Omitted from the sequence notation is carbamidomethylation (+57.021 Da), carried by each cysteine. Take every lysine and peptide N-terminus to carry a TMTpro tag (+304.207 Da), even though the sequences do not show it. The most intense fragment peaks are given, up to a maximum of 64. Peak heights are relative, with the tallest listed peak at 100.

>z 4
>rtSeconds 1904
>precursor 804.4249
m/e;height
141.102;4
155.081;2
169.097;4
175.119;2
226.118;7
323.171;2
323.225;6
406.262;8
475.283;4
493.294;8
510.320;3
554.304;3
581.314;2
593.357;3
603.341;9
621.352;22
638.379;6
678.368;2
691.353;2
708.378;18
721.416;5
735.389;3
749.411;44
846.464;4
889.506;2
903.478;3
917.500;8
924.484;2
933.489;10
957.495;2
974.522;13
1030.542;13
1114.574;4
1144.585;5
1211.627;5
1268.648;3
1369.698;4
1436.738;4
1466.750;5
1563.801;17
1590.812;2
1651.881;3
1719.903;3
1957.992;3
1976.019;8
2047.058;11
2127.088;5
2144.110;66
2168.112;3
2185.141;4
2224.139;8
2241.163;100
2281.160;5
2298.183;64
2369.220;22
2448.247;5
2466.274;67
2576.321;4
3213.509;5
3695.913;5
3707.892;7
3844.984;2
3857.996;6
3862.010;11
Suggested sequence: TSQQPAGPPAQQRPPPQGGPPQPGPGPQR
Match probability: 99%
Mods: only the fixed ones
Elemental formula: C133[13C]7H221N43[15N]2O42
Precursor mass error: -0.4 ppm
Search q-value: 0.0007
Termini: one end was not made by the enzyme
Order taken from the database: P16-Q17, P21-Q22, P23-G24, P25-Q28
Fragment assignments:
ion	m/z
y22	2241.163
y25	2466.274
y21	2144.110
y23	2298.183
b4	749.411
b3	621.352
y24	2369.220
y7	708.378
y16	1563.801
y10	1030.542
b7	974.522
y20	2047.058
y9	933.489
b3-H2O	603.341
y22-NH3	2224.139
b6	917.500
y19	1976.019
b1	406.262
b2	493.294
int QP	226.118
a4	721.416
y21-NH3	2127.088
y23-NH3	2281.160
y12	1144.585
y15	1466.750
b5	846.464
int PA	169.097
b2-H2O	475.283
int PA-CO	141.102
b19	2185.141
y14	1369.698
y17	1719.903
y5	554.304
b19-NH3	2168.112
a3	593.357
b13	1651.881
y18^2	924.484
b7-NH3	957.495
y1	175.119
int PPAQQR	678.368
int PPQ	323.171
int PAQQR	581.314
int GP	155.081
y7-NH3	691.353
a6	889.506

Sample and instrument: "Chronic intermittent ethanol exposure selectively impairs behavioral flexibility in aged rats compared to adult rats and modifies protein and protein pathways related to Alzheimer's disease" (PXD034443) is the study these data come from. Derived from Rattus norvegicus. Conditions of this sample: material: hippocampus; time: young adult (8 weeks old at start); tmt mix: ethanol gavage and water gavage rats; fraction: 19. Proteolysis was carried out with trypsin. Data acquired on Q Exactive HF.